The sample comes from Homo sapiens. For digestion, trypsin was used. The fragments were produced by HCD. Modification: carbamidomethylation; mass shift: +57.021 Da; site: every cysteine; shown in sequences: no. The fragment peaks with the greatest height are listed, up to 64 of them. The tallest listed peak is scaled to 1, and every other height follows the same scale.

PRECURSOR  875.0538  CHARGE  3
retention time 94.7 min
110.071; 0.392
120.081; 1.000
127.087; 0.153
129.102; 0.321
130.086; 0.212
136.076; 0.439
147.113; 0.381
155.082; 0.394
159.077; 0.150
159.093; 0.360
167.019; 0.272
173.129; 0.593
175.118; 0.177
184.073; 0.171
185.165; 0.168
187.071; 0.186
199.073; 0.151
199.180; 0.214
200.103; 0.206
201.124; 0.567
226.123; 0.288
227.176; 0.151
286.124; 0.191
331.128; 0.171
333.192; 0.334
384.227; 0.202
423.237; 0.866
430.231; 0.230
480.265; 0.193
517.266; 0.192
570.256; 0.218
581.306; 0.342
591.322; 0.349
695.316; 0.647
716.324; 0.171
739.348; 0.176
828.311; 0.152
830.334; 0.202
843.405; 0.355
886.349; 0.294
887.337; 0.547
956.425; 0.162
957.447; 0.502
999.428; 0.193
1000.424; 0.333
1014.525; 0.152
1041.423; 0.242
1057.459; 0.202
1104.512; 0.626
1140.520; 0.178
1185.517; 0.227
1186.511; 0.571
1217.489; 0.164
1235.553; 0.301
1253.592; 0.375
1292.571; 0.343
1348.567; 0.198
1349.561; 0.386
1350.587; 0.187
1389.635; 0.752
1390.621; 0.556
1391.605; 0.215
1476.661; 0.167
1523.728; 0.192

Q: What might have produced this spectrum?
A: GSGESGIQNSETSPGMFNFDTFWK
Probability: 0.99

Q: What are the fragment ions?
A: 120.08 -> imm(F), 129.10 -> y1-H2O, 130.09 -> y1-NH3, 147.11 -> y1, 159.09 -> imm(W), 184.07 -> b3-H2O, 286.12 -> int PGM, 331.13 -> b4, 333.19 -> y2, 480.27 -> y3, 570.26 -> b7-H2O, 581.31 -> y4, 695.32 -> y11 2+, 716.32 -> b8, 843.41 -> y6, 957.45 -> y7, 1104.51 -> y8, 1217.49 -> b13-NH3, 1235.55 -> y9, 1292.57 -> y10, 1389.64 -> y11, 1476.66 -> y12

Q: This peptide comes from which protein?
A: Dermokine (DMKN, Q6E0U4), residues 339 to 362.

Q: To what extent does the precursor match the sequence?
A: Using the theoretical m/z of 875.0517, one obtains an error of +2.4 ppm.